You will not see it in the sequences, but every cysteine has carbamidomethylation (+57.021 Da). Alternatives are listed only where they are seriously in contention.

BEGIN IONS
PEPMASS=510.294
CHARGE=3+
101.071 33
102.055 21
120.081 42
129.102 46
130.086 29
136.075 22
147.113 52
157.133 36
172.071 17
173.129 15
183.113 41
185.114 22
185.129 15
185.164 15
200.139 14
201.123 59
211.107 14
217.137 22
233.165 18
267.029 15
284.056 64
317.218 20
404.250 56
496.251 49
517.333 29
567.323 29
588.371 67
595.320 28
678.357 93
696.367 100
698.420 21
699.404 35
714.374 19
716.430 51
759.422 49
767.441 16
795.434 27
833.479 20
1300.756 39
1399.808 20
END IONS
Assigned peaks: 101.071 immonium Q, 102.055 a1, 129.102 y1-H2O, 130.086 y1-NH3, 147.113 y1, 157.133 AL-CO internal, 185.129 AL internal, 201.123 a2, 211.107 b2-H2O, 317.218 y3, 404.250 y4, 496.251 b4-H2O, 517.333 y5, 588.371 y6, 595.320 b5-H2O, 696.367 b6-H2O, 698.420 y7-H2O, 699.404 y7-NH3, 714.374 b6, 716.430 y7, 795.434 b7-H2O, 1300.756 y12
Proposed sequence: EVERVTVQALSGLK (0.99)
Chemical formula: C66H117N19O22
Share of listed intensity explained: 61%
Protein: Creatine kinase S-type, mitochondrial isoform X2 (ckmt2b, A0AC58JL81)

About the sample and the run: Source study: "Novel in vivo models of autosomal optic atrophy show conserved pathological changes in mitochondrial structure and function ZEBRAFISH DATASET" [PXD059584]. Sample from Danio rerio. Experimental condition: material: larval heads. The protease used was trypsin. Instrument = Q Exactive. The software merged each recognised isotope cluster into one peak at charge 1.